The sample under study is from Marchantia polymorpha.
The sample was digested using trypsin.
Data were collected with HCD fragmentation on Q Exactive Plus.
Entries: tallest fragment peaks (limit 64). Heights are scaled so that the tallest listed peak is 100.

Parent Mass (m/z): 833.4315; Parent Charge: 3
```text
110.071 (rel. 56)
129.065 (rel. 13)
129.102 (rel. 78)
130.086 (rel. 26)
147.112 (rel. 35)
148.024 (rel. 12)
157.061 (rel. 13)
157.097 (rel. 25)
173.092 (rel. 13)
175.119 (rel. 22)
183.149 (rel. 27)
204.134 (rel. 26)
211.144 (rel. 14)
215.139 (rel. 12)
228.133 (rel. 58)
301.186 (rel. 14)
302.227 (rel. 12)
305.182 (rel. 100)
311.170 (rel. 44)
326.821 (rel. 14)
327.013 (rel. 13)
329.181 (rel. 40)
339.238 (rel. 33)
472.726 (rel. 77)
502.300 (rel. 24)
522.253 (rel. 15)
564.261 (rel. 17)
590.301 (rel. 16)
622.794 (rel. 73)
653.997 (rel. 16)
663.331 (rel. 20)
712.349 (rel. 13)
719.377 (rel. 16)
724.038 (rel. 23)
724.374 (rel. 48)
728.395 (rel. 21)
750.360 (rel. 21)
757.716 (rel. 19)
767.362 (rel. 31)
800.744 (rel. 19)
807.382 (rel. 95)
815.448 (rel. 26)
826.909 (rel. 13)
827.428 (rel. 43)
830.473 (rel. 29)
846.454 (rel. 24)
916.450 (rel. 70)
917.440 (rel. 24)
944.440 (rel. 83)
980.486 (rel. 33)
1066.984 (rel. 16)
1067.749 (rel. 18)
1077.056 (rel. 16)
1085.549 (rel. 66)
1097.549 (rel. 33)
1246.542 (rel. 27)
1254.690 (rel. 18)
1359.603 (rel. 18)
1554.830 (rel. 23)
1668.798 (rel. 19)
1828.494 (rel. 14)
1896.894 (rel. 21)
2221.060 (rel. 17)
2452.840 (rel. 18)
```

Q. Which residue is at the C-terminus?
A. Lysine, symbol K.

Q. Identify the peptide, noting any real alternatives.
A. VGATPIKYPVIDNSVHGSVSGDTGK (confident, 99%)

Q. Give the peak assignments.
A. 110.071 H immonium, 129.065 internal GA, 129.102 a2, 130.086 y1-17, 147.112 y1, 157.097 b2, 173.092 internal AT, 183.149 internal PI-28, 204.134 y2, 211.144 internal PI, 228.133 b3, 301.186 a4, 305.182 y3, 311.170 b4-18, 329.181 b4, 339.238 internal PIK, 472.726 y10(2+), 502.300 internal PIKY, 522.253 y11(2+), 564.261 y6, 622.794 y13(2+), 663.331 y7, 719.377 b14-18(2+), 728.395 b14(2+), 750.360 y8, 807.382 y9, 827.428 parent-18(3+), 830.473 b8, 846.454 b16(2+), 916.450 y18(2+), 944.440 y10, 980.486 y19(2+), 1077.056 y21-17(2+), 1085.549 y21(2+), 1097.549 b22(2+), 1254.690 b12, 1359.603 y14, 1554.830 b15, 1668.798 y17